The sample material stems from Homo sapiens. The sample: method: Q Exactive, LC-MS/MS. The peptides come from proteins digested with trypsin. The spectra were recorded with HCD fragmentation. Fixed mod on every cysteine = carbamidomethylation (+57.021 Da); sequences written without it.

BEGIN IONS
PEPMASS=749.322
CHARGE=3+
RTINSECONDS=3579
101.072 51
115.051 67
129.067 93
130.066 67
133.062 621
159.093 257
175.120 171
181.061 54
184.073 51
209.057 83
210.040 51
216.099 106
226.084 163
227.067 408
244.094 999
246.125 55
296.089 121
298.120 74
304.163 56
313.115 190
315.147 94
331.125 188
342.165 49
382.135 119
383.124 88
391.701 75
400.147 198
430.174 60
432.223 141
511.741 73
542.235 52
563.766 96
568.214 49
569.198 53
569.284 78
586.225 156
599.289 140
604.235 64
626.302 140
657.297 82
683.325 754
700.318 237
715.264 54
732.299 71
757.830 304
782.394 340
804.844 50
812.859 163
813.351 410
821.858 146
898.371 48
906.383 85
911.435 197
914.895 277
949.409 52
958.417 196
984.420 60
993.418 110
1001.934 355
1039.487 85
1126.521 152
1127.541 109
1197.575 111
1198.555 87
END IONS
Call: DQSSWQN(+0.98)SDASQEVGGHQER 0.98
Mods: deamidation on N7
Theoretical neutral mass: 2244.9268 Da
Intensity explained: 80%
Protein match: 182 kDa tankyrase-1-binding protein (TNKS1BP1, Q9C0C2)
Protein's organism: Homo sapiens
Measured neutral mass: 2244.944 Da
Residues the ladder does not order: D1-Q2, S8-D9
Annotation: y1+ +R = 175.12; y2+ +E = 304.16; y3+ +Q = 432.22; y4+ +H = 569.28; y5+ +G = 626.30; y6+ +G = 683.33; y6++ = 342.17; y7+ +V = 782.39; y7++ = 391.70; y8+ +E = 911.44; y9+ +Q = 1039.49; y10+ +S = 1126.52; y10++ = 563.77; y11+ +A = 1197.58; y11++ = 599.29; y13++ +SD = 700.32; y14++ +N(+0.98) = 757.83; y15++ +Q = 821.86; y16++ +W = 914.90; y17++ +S = 958.42; y18++ +S = 1001.93; b2+ +DQ = 244.09; b3+ +S = 331.13; b5+ +SW = 604.24; b6+ +Q = 732.30; y9-NH3++ = 511.74; y15-H2O++ = 812.86; y15-NH3++ = 813.35; y16-NH3++ = 906.38; y17-H2O++ = 949.41; y18-NH3++ = 993.42; b2-H2O+ = 226.08; b2-NH3+ = 227.07; b3-H2O+ = 313.12; b4-H2O+ = 400.15; b5-H2O+ = 586.23; b6-NH3+ = 715.26; a2+ = 216.10; GG internal = 115.05; WQ internal = 315.15; WQN(+0.98) internal = 430.17; immonium Q = 101.07; immonium W = 159.09